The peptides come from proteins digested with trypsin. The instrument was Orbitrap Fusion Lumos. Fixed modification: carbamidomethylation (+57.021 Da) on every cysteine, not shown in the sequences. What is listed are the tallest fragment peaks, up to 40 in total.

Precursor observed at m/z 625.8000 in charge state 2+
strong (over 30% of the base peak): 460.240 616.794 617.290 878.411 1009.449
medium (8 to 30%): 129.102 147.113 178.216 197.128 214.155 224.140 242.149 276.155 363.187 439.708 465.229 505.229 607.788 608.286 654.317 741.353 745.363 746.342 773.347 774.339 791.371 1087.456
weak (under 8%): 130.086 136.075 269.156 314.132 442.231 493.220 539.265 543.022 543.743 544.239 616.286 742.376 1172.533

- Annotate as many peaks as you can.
  129.102: y1-H2O, 130.086: y1-NH3, 147.113: y1, 214.155: a2, 224.140: b2-H2O, 242.149: b2, 276.155: y2, 314.132: internal PSE, 363.187: y3, 439.708: y8^2+, 442.231: y4-H2O, 460.240: y4, 493.220: b4-NH3, 505.229: y9^2+, 543.743: b10-H2O^2+, 544.239: b10-NH3^2+, 616.794: precursor-H2O^2+, 617.290: precursor-NH3^2+, 654.317: y6, 741.353: y7, 773.347: b7-H2O, 774.339: b7-NH3, 878.411: y8, 1009.449: y9, 1087.456: b10-NH3

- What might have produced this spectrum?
  QLMHSGHPSEK - 0.99

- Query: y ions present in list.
  y1, y2, y3, y4, y6, y7, y8 and y9.